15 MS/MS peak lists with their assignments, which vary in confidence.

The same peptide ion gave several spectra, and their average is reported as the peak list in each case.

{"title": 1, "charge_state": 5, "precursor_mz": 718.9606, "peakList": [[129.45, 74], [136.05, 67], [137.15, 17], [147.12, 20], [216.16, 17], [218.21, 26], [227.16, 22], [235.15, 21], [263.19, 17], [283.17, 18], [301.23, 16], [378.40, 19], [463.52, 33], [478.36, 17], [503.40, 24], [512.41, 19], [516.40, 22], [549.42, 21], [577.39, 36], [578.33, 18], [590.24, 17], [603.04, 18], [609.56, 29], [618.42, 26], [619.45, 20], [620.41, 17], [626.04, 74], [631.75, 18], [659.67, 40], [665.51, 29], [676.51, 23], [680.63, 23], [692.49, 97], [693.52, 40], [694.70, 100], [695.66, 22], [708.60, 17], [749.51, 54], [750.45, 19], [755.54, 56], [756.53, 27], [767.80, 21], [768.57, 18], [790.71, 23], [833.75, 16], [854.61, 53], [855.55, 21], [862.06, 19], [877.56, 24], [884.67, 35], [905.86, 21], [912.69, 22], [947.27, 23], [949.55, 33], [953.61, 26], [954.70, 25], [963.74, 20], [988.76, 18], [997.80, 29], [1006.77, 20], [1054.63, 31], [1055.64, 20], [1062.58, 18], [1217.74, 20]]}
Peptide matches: {"SRFSVN[Deamidated]GKPIYHFMGTSTFSQYTVVHDVSVAK": 0.99}
Formula: C163H244N42O48S
Protein: Alcohol dehydrogenase class-3 (FDH, P93629)
Location: 133-164
Order not shown by the fragments: S1-S4, G7-K8, P9-Y11, F13-M14, S17-T18, F19-Q21, V28-V30
Interpreted peaks: y1 = 147.12, y2 = 218.21, y5 = 503.40, y6 = 618.42, y7 = 755.54, y7++ = 378.40, y8 = 854.61, y9 = 953.61, y10 = 1054.63, y11 = 1217.74, y11++ = 609.56, y14++ = 790.71, y16++ = 884.67, y16+++ = 590.24, y18++ = 963.74, y24+++ = 905.86, b4 = 478.36, b5 = 577.39, b6 = 692.49, b8 = 877.56, b11++ = 626.04, b12++ = 694.70, b14++ = 833.75, b15++ = 862.06, b16++ = 912.69, b18++ = 1006.77, b2-NH3 = 227.16, b17-H2O++ = 947.27, b18-H2O++ = 997.80, a2 = 216.16, a5 = 549.42, b7 or b20+++ = 749.51, Imm-Y = 136.05, b5 isotope = 578.33, b6 isotope = 693.52, y7 isotope = 756.53, y8 isotope = 855.55, y10 isotope = 1055.64

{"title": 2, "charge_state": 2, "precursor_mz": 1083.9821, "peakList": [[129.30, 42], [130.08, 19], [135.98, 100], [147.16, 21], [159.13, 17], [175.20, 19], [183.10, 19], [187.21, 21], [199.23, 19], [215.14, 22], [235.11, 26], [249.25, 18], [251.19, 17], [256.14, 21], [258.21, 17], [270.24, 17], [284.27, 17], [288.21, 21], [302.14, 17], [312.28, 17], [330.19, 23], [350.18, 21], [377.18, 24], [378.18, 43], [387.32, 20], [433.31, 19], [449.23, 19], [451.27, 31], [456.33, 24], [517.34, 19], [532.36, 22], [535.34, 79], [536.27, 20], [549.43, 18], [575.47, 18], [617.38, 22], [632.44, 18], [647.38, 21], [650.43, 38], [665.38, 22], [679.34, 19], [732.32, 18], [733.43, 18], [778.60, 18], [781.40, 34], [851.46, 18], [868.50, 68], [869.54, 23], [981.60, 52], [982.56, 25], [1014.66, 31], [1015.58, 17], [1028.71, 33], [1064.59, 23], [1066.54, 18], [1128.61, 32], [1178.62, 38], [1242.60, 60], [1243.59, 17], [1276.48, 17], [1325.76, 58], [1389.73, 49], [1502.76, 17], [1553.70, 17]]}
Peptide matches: {"VDYATDLFNM[Oxidation]LSMDGTTEK": 0.99}
Formula: C92H143N21O35S2
Order not shown by the fragments: V1-D2, T5-D6, G15-T16, T17-E18
Interpreted peaks: y1 = 147.16, y3 = 377.18, y5 = 535.34, y6 = 650.43, y7 = 781.40, y8 = 868.50, y9 = 981.60, y10 = 1128.61, y11 = 1242.60, y12 = 1389.73, y13 = 1502.76, b2 = 215.14, b3 = 378.18, b4 = 449.23, b6 = 665.38, b7 = 778.60, y1-H2O = 129.30, y2-H2O = 258.21, y5-H2O = 517.34, y6-H2O = 632.44, b5-H2O = 532.36, b6-H2O = 647.38, a2 = 187.21, a3 = 350.18, Imm-Y = 135.98, y5 isotope = 536.27, y8 isotope = 869.54, y9 isotope = 982.56, y11 isotope = 1243.59

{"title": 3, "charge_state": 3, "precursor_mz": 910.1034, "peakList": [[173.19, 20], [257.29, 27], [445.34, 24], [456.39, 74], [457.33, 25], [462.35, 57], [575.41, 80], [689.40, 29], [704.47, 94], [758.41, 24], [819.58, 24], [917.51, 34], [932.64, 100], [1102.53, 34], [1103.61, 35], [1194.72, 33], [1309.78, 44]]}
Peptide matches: {"STMIAAMANHLDYDVYDIELTSVR": 0.90}
Formula: C118H186N30O40S2
Order not shown by the fragments: S1-Y13, V15-Y16, D17-I18, T21-R24
Interpreted peaks: y4 = 462.35, y5 = 575.41, y6 = 704.47, y8 = 932.64, y10 = 1194.72, y11 = 1309.78, y2-NH3 = 257.29, y4-NH3 = 445.34, b7-NH3 = 689.40

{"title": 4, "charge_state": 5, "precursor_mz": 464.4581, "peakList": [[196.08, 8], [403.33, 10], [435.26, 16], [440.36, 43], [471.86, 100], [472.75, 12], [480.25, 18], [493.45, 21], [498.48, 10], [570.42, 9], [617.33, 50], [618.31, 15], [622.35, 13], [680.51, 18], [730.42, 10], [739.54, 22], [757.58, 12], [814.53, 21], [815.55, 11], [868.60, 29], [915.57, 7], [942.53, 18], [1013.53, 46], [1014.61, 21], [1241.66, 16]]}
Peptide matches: {"VDQHHPDLAIDPLGILRPPSK": 0.90}
Formula: C104H168N30O30
Order not shown by the fragments: V1-H4, P6-L8, I10-D11, P12-K21
Interpreted peaks: b4 = 480.25, b5 = 617.33, b8 = 942.53, b8++ = 471.86, b9 = 1013.53, b11 = 1241.66, b5 isotope = 618.31, b9 isotope = 1014.61

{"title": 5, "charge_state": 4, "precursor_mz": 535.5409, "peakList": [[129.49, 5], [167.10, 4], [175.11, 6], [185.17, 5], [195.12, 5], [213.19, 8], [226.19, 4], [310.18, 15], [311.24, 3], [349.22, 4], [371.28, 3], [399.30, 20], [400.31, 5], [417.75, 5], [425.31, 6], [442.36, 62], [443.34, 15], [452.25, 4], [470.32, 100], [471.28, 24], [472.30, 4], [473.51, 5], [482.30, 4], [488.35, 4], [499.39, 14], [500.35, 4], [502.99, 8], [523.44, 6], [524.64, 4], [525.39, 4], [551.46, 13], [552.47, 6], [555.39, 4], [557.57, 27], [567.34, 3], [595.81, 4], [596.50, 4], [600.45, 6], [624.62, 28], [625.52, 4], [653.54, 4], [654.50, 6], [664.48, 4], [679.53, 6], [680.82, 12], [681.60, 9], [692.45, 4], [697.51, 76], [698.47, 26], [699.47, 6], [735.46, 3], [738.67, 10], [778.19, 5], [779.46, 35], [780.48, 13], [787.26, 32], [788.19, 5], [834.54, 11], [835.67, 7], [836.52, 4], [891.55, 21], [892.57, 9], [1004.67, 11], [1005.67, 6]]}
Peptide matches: {"RGGAGAPPDLGSVLGHPTPNLR": 0.99}
Formula: C92H151N31O28
Order not shown by the fragments: R1-G5, G11-V13, P19-L21
Interpreted peaks: y1 = 175.11, y4 = 499.39, y5 = 600.45, y6 = 697.51, y7 = 834.54, y8 = 891.55, y9 = 1004.67, y9++ = 502.99, y12++ = 624.62, y13++ = 680.82, y14++ = 738.67, y15++ = 787.26, y16+++ = 557.57, b5 = 399.30, b6 = 470.32, b7 = 567.34, b8 = 664.48, b9 = 779.46, b15++ = 653.54, y4-NH3 = 482.30, y6-H2O = 679.53, a5 = 371.28, a6 = 442.36, b5 isotope = 400.31, b6 isotope = 471.28, y4 isotope = 500.35, y6 isotope = 698.47, b9 isotope = 780.48, y9 isotope = 1005.67

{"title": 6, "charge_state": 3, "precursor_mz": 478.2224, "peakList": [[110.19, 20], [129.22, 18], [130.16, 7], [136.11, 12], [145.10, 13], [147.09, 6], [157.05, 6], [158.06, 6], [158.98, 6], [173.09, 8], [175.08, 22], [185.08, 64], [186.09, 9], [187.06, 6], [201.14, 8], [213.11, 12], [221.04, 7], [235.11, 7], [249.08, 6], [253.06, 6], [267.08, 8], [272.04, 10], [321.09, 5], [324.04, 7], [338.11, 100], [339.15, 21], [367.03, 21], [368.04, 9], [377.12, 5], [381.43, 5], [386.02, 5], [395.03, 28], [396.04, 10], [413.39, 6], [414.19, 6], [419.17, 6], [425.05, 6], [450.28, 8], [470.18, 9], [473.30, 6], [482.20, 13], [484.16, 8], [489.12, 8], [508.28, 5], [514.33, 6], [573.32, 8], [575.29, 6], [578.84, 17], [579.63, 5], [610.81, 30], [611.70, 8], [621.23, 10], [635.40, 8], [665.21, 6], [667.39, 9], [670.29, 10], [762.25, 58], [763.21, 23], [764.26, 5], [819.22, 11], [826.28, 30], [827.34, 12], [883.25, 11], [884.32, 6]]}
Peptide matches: {"VIAGEHPM[Oxidation]EDYR": 0.99}
Formula: C61H93N17O21S
Order not shown by the fragments: G4-E5, P7-D10
Interpreted peaks: y1 = 175.08, y2 = 338.11, y6 = 826.28, y9++ = 575.29, y10++ = 610.81, y11++ = 667.39, b2 = 213.11, b5 = 470.18, y1-H2O = 157.05, y1-NH3 = 158.06, y2-NH3 = 321.09, a2 = 185.08, Imm-Y = 136.11, y6 isotope = 827.34

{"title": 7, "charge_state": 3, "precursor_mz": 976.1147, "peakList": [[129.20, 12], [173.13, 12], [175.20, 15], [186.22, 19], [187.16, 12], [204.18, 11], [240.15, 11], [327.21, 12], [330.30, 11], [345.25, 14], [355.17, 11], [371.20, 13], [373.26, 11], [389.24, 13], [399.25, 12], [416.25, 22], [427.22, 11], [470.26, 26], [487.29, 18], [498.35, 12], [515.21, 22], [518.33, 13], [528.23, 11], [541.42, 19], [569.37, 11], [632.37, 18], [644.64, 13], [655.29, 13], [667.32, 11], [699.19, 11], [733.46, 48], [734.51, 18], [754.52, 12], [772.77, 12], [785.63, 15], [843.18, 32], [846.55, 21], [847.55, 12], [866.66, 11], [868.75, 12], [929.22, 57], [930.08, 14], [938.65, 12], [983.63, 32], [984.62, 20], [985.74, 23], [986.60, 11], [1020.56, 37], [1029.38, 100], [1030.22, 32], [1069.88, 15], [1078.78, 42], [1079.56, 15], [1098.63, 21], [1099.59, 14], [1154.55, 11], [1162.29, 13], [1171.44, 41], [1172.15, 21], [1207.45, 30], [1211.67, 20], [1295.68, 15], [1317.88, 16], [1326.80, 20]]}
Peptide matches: {"VDDNAAGQVSLGDDNEDLDHITNETLR": 0.99}
Formula: C118H188N36O51
Order not shown by the fragments: V1-D3, N4-A5, G7-Q8, G12-D13, N15-E16, T25-L26
Interpreted peaks: y1 = 175.20, y3 = 389.24, y4 = 518.33, y5 = 632.37, y6 = 733.46, y7 = 846.55, y8 = 983.63, y9 = 1098.63, y10 = 1211.67, y11 = 1326.80, y13++ = 785.63, y14++ = 843.18, y16++ = 929.22, y17++ = 985.74, y18++ = 1029.38, y19++ = 1078.78, y21++ = 1171.44, y24+++ = 866.66, b3 = 330.30, b5 = 515.21, y21-H2O++ = 1162.29, b4-NH3 = 427.22, a4 = 416.25, a5 = 487.29, y6 isotope = 734.51, y7 isotope = 847.55, y8 isotope = 984.62, y9 isotope = 1099.59

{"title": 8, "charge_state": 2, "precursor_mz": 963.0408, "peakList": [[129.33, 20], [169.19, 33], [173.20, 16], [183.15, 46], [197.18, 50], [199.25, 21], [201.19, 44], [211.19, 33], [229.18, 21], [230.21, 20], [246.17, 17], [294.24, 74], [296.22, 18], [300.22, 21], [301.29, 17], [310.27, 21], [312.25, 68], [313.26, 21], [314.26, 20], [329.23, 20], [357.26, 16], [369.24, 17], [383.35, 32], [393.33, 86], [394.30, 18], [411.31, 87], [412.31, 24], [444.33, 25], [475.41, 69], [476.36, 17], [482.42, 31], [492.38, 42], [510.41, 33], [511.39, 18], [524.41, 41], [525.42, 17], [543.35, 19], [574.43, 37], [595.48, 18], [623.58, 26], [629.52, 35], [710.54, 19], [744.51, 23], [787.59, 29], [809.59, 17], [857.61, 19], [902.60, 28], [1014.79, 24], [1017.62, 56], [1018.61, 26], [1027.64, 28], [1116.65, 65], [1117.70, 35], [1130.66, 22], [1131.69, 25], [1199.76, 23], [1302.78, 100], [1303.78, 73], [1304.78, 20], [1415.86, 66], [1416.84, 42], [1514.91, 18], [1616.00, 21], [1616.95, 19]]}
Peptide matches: {"VPITVLWVDDNVVTQVK": 0.99}
Formula: C89H145N21O26
Order not shown by the fragments: V1-P2, N11-V12, T14-Q15, V16-K17
Interpreted peaks: y2 = 246.17, y4 = 475.41, y5 = 574.43, y7 = 787.59, y8 = 902.60, y9 = 1017.62, y10 = 1116.65, y11 = 1302.78, y12 = 1415.86, y13 = 1514.91, y14 = 1616.00, b2 = 197.18, b3 = 310.27, b4 = 411.31, b5 = 510.41, b6 = 623.58, b7 = 809.59, y2-NH3 = 229.18, y3-NH3 = 357.26, b4-H2O = 393.33, b5-H2O = 492.38, a2 = 169.19, a4 = 383.35, a5 = 482.42, a6 = 595.48, b4-H2O isotope = 394.30, b4 isotope = 412.31, y4 isotope = 476.36, y9 isotope = 1018.61, y10 isotope = 1117.70, y11 isotope = 1303.78, y12 isotope = 1416.84, y14 isotope = 1616.95

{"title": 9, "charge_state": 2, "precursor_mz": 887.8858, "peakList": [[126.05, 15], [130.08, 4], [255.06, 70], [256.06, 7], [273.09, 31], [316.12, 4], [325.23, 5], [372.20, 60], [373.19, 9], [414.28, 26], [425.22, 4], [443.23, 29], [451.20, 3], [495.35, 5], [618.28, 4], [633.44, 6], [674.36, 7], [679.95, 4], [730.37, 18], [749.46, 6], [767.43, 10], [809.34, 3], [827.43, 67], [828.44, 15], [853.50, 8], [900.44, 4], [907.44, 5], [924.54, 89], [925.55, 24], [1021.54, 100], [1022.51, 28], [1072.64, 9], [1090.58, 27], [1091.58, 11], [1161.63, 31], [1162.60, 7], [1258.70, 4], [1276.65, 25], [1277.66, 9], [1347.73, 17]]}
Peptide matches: {"TEVADAS[Phospho]PPPPTAGGGDR": 0.99}
Formula: C70H112N21O31P
Order not shown by the fragments: T1-S7, T12-R18
Interpreted peaks: y7 = 633.44, y8 = 730.37, y9 = 827.43, y9++ = 414.28, y10 = 924.54, y11 = 1021.54, y2-NH3 = 273.09, y5-H2O = 443.23, y9-H2O = 809.34, y10-NH3 = 907.44, y12-H3PO4 = 1090.58, y13-H3PO4 = 1161.63, y14-H3PO4 = 1276.65, y15-H3PO4 = 1347.73, y15-H3PO4++ = 674.36, y9 isotope = 828.44, y10 isotope = 925.55, y11 isotope = 1022.51, y12-H3PO4 isotope = 1091.58, y13-H3PO4 isotope = 1162.60, y14-H3PO4 isotope = 1277.66

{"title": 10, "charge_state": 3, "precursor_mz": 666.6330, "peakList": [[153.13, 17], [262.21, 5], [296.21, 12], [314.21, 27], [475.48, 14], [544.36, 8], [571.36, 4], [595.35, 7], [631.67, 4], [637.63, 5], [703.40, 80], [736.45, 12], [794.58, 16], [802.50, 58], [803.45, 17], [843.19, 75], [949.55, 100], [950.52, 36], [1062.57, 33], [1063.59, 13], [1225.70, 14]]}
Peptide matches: {"SPEPMSGSYIFVC[Carbamidomethyl]SHGSR": 0.90}
Formula: C85H128N24O28S2
Order not shown by the fragments: P2-E3, M5-S8, C13-G16, S17-R18
Interpreted peaks: y2 = 262.21, y6 = 703.40, y7 = 802.50, y8 = 949.55, y8++ = 475.48, y9 = 1062.57, y10 = 1225.70, y14++ = 794.58, y15++ = 843.19, y17+++ = 637.63, b3 = 314.21, y17-H2O+++ = 631.67, b3-H2O = 296.21, y7 isotope = 803.45, y8 isotope = 950.52, y9 isotope = 1063.59

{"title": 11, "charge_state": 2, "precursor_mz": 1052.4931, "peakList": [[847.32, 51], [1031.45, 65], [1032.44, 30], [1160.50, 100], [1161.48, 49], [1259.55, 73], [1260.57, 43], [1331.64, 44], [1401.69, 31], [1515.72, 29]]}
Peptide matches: {"STAEEANAAVEALNGTEVGDR": 0.90}
Formula: C84H138N26O37
Order not shown by the fragments: S1-A6, A12-L13, N14-R21
Interpreted peaks: y8 = 847.32, y10 = 1031.45, y11 = 1160.50, y12 = 1259.55, y14 = 1401.69, y15 = 1515.72, y10 isotope = 1032.44, y11 isotope = 1161.48, y12 isotope = 1260.57

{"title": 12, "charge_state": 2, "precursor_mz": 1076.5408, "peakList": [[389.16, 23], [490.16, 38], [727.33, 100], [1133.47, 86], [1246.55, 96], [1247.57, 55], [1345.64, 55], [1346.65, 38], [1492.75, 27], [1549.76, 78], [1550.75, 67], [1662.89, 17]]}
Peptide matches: {"TAVM[Oxidation]ALGFVLYNEPEQTPR": 0.90}
Formula: C96H150N24O30S
Order not shown by the fragments: T1-A5, Y11-E13, P14-R19
Interpreted peaks: y6 = 727.33, y9 = 1133.47, y10 = 1246.55, y11 = 1345.64, y12 = 1492.75, y13 = 1549.76, y14 = 1662.89, b5 = 490.16, y10 isotope = 1247.57, y11 isotope = 1346.65, y13 isotope = 1550.75

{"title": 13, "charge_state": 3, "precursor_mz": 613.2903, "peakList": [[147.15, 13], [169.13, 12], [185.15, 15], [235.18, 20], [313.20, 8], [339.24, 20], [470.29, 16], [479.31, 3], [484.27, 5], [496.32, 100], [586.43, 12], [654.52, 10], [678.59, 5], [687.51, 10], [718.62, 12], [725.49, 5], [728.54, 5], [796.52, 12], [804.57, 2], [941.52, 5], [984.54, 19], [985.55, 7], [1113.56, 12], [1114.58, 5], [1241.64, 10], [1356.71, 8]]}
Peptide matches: {"VDGLPDGAESTNSVPHDK": 0.99}
Formula: C76H120N22O31
Order not shown by the fragments: V1-P5, N12-V14, P15-D17
Interpreted peaks: y1 = 147.15, y4 = 496.32, y7 = 796.52, y9 = 984.54, y10 = 1113.56, y12 = 1241.64, y13 = 1356.71, b7 = 654.52, b8 = 725.49, b10 = 941.52, y4-NH3 = 479.31, y14-H2O++ = 718.62, y9 isotope = 985.55, y10 isotope = 1114.58

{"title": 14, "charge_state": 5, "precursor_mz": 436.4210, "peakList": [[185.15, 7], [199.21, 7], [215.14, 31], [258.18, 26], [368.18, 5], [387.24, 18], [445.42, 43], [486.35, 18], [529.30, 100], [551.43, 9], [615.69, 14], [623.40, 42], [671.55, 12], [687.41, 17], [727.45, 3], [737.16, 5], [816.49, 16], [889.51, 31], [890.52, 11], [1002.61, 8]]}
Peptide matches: {"RWDALLEEVIHEHVEM[Oxidation]R": 0.90}
Formula: C95H148N28O29S
Protein: Cytochrome P450 71C3 (CYP71C3, P93703)
Location: 273-289
Order not shown by the fragments: R1-A4, L5-H11, H13-R17
Interpreted peaks: y5 = 687.41, y6 = 816.49, b4 = 529.30, a6 = 727.45, b16++ or y16-H2O++ = 1002.61

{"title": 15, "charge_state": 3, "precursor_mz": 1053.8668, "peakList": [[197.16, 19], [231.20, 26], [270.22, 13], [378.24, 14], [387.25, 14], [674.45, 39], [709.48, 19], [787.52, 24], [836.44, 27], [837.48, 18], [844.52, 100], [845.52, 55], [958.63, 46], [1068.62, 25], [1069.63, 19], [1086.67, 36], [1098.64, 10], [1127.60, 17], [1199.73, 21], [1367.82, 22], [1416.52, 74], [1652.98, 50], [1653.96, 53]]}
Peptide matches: {"SGWTEFQPQVARPTFASAIQIGDPVSVDR": 0.60}
Interpreted peaks: y7 = 787.52, y8 = 844.52, b7 = 836.44, y10-NH3 = 1068.62, b7 isotope = 837.48, y8 isotope = 845.52, y10-NH3 isotope = 1069.63

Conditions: Taxonomy: Zea mays. The technique used to fragment the peptides was HCD. Fragment m/z values are accurate only to about 0.5.